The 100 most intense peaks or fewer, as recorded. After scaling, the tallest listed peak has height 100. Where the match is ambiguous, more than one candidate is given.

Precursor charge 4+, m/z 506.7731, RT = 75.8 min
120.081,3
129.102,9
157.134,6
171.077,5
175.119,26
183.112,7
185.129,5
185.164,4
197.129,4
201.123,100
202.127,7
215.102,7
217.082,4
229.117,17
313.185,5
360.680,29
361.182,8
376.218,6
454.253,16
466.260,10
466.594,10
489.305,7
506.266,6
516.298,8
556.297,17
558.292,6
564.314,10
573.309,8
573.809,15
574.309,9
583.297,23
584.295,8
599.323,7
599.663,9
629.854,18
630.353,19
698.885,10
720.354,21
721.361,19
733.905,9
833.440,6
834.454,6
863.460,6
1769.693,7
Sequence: DLTDLAHIAQLLHEAAHR [secure]
Elemental formula: C88H142N28O27
Mass error: +1.7 ppm
Share of listed intensity explained: 71%
Cleavages seen: 9 of 17
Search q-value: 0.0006
Source protein: RecBCD enzyme subunit RecB (recB, P9WMQ3)
Organism: Mycobacterium tuberculosis
Identified fragments: 201.123 = a2; 360.680 = y6++; 175.119 = y1; 583.297 = y5; 720.354 = y6; 721.361 = y6 isotope; 630.353 = y11++ isotope; 629.854 = y11++; 229.117 = b2; 454.253 = y4; 564.314 = y10-H2O++; 599.663 = y16+++ isotope; 733.905 = y13++; 361.182 = y6++ isotope; 584.295 = y5 isotope; 573.309 = y10++; 202.127 = a2 isotope; 599.323 = y16+++; 833.440 = y7; 834.454 = y7 isotope; 157.134 = int LA-CO; 185.129 = int LA; 313.185 = int IAQ; 217.082 = int TD

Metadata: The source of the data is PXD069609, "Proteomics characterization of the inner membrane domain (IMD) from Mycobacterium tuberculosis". Sample source (organism): Mycobacterium tuberculosis TBR27. Sample conditions: material: inner membrane domain fraction; medium: Middlebrook 7H9 with OADC. Enzyme: trypsin. The mass spectrometer was Q Exactive.